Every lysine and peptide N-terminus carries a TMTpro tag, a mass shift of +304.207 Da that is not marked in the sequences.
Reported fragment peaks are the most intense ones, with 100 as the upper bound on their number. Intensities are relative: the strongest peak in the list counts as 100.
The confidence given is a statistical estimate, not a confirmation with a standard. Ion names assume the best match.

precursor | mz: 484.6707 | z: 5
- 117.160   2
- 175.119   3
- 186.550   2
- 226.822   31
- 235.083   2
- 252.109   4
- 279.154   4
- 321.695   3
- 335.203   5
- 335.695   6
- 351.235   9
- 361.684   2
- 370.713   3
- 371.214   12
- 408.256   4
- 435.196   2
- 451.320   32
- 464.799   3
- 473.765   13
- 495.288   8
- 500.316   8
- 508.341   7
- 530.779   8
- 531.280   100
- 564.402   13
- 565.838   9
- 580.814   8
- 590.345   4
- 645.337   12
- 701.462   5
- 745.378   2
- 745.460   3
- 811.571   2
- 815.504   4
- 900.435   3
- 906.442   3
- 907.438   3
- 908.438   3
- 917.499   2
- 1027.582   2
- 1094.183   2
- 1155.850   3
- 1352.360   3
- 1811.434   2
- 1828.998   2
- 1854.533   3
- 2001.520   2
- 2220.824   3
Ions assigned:
* 252.109 = int NH
* 351.235 = y3++
* 408.256 = y4++
* 451.320 = y1
* 464.799 = y5++
* 473.765 = b6++
* 500.316 = y6++
* 531.280 = b7++
* 564.402 = y2
* 565.838 = y7++
* 580.814 = b8++
* 645.337 = b9++
* 701.462 = y3
* 815.504 = y4
Best match: RPVSSDDVEMAINHIK
ID confidence: 70%
Runners-up: RPVSSDDVEMALNHIK [30%]
I/L variants: identical fragment masses.
Observed mass: 2418.317 Da

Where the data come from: The digest was prepared with trypsin. Data were collected on Orbitrap Fusion Lumos.